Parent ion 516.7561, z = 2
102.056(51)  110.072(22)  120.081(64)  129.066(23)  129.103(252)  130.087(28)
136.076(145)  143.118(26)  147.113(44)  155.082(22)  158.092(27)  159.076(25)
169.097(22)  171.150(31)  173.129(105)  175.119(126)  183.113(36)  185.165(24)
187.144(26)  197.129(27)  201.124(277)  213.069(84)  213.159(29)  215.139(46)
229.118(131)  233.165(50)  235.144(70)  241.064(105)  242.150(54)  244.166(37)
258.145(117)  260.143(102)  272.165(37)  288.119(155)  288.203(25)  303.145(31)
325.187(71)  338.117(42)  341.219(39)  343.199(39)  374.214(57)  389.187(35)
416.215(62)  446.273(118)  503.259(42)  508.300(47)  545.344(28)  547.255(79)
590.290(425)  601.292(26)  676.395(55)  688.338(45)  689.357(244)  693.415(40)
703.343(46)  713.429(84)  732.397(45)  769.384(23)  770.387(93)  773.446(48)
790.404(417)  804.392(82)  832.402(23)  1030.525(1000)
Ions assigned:
288.12	y3
416.22	y4
547.26	y5
703.34	y7
804.39	y8
229.12	b2
201.12	a2
102.06	imm E
Top hit: VETGVMKPGD 80%
Precursor neutral mass: 1031.498 Da

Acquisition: This one is from Trypanosoma brucei. The sample: material: cells; time: bloodstream form. The sample was digested using trypsin. What were the spectra measured on? Q Exactive. Multiply charged fragments may be listed at their singly charged m/z, since the data were charge-deconvoluted.